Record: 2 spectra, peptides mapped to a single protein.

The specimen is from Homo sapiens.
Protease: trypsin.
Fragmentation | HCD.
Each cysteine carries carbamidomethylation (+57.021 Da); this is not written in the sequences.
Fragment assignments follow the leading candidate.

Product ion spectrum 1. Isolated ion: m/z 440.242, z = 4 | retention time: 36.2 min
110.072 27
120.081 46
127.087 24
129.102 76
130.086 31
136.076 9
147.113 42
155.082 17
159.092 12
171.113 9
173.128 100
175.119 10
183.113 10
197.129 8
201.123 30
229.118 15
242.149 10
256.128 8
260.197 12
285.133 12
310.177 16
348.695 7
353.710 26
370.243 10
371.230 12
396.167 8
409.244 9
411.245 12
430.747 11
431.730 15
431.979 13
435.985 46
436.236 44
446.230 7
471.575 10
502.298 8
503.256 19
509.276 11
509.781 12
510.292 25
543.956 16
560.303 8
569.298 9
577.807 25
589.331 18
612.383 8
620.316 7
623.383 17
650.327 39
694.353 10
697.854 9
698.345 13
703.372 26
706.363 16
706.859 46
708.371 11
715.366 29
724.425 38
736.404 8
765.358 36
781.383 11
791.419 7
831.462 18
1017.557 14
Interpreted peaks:
ion	m/z
y1	147.11
y2	260.20
y4	502.30
y5	589.33
y6	703.37
y7	831.46
y8	1017.56
y8 2+	509.28
y9 2+	577.81
y11 2+	715.37
y13 3+	543.96
y1-H2O	129.10
y1-NH3	130.09
y3-H2O	370.24
y3-NH3	371.23
y9-NH3 2+	569.30
y11-H2O 2+	706.36
y11-NH3 2+	706.86
b10-NH3 2+	620.32
precursor-NH3 4+	435.99
H immonium	110.07
F immonium	120.08
W immonium	159.09
precursor-NH3 4+ M+1	436.24
y8 2+ M+1	509.78
Interpretation: KSIQFHWKNSNQIK 99%

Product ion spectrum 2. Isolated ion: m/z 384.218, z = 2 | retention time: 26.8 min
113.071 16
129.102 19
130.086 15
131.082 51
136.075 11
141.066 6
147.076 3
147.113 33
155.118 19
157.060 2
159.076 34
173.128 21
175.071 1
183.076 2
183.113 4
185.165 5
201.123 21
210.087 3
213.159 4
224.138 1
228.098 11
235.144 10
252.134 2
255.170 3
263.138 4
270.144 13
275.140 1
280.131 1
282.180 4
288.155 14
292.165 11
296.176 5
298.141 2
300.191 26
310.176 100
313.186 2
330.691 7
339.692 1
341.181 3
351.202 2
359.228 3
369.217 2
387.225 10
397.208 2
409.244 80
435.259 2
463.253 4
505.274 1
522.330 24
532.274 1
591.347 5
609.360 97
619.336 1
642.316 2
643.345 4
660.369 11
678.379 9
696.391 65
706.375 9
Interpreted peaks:
ion	m/z
y1	147.11
y2	310.18
y3	409.24
y4	522.33
y5	609.36
y6	696.39
b2	159.08
y1-H2O	129.10
y1-NH3	130.09
y2-H2O	292.17
y5-H2O	591.35
y5-H2O 2+	296.18
y6-H2O	678.38
y6-H2O 2+	339.69
b2-H2O	141.07
b3-H2O	228.10
b4-H2O	341.18
a2	131.08
int SS-CO	147.08
int SS-H2O	157.06
int SI-CO	173.13
int SS	175.07
int SI-H2O	183.11
int IV-CO	185.17
int SI	201.12
int IV	213.16
int VY-CO	235.14
int VY	263.14
int SSI-H2O	270.14
int SIV-H2O	282.18
int SSI	288.16
int SIV	300.19
int SSIV	387.23
int SIVY	463.25
Y immonium	136.08
Interpretation: ASSIVYK 99%

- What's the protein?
  T-cell surface glycoprotein CD4 (CD4, P01730).

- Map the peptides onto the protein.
  KSIQFHWKNSNQIK (47-60), ASSIVYK (207-213).

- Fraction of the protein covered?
  The protein has 458 residues and they cover 21 of them (5%).